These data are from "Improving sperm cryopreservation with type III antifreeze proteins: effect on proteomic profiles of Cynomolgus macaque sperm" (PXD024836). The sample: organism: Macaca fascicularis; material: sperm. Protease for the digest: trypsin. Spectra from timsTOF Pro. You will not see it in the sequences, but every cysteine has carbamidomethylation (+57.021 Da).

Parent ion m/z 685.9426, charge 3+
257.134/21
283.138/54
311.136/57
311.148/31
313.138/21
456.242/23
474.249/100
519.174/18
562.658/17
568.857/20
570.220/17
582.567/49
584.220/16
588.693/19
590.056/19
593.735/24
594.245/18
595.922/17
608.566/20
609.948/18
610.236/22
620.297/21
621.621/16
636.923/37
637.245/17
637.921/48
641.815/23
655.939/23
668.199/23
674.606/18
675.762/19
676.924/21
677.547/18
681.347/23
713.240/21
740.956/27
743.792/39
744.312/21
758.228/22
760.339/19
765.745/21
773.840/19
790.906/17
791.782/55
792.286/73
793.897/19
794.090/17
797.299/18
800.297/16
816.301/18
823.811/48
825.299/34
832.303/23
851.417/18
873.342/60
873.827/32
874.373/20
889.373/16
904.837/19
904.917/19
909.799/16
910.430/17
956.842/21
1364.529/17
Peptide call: FYVCHYCHEGNDPETK (0.99)
Calculated monoisotopic mass: 2054.8251 Da | Precursor mass error: -9.3 ppm | Matched intensity: 40% | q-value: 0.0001 | Neutral mass: 2054.806 Da
Ions assigned: a2 at 283.138 | b2 at 311.136 | y4-H2O at 456.242 | y4 at 474.249 | b4 at 570.220 | y14(3+) at 582.567 | b8(2+) at 584.220 | y10(2+) at 593.735 | y12(2+) at 743.792 | y7 at 760.339 | b12(2+) at 791.782 | b12(2+) 13C at 792.286 | y13(2+) at 823.811 | y14(2+) at 873.342 | y8 at 889.373 | b14(2+) at 904.837